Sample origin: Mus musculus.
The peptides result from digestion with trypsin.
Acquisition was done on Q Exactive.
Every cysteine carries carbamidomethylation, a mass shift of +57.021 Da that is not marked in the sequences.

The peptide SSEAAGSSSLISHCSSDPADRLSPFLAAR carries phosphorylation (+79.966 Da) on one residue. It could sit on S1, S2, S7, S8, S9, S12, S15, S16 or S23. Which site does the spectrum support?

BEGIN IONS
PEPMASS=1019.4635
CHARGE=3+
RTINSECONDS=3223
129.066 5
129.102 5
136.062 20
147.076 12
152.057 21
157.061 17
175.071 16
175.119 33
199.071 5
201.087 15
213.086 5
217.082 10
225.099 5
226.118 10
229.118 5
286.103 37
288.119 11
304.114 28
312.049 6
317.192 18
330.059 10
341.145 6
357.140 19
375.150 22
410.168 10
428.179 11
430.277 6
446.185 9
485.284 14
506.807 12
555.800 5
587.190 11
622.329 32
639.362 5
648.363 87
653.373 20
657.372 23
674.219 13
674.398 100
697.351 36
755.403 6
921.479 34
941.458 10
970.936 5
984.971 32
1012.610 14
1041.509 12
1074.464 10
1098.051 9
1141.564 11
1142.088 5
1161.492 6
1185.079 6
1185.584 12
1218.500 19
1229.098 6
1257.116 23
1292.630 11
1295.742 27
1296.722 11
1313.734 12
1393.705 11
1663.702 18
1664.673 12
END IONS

Agreement with y12²⁺ at 697.351, y12 at 1393.705 and b17 at 1663.702 is found for S23 but not for S16. y12²⁺ at 697.351, y12 at 1393.705 and b17 at 1663.702: consistent with S23, not with S15. Modification at S23 explains y12²⁺ at 697.351, y12 at 1393.705 and b17 at 1663.702; modification at S12 does not. It sits on S23: SSEAAGSSSLISHCSSDPADRLS[Phospho]PFLAAR.

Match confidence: 99%
Fragment matches:
175.119: y1
317.192: y3
430.277: y4
674.398: y6
555.800: y9²⁺
1393.705: y12
697.351: y12²⁺
175.071: b2
304.114: b3
375.150: b4
446.185: b5
1663.702: b17
657.372: y6-NH3
1012.610: y9-H3PO4
506.807: y9-H3PO4²⁺
648.363: y12-H3PO4²⁺
941.458: y17-H3PO4²⁺
984.971: y18-H3PO4²⁺
1041.509: y19-H3PO4²⁺
1098.051: y20-H3PO4²⁺
1141.564: y21-H3PO4²⁺
1185.079: y22-H3PO4²⁺
1257.116: y24-H3PO4²⁺
1292.630: y25-H3PO4²⁺
157.061: b2-H2O
286.103: b3-H2O
357.140: b4-H2O
428.179: b5-H2O
147.076: a2
129.066: int. AG
199.071: int. SE-H2O
201.087: int. EA
213.086: int. DP
217.082: int. SE
225.099: int. SH
288.119: int. SEA
1185.584: y22-H3PO4²⁺+i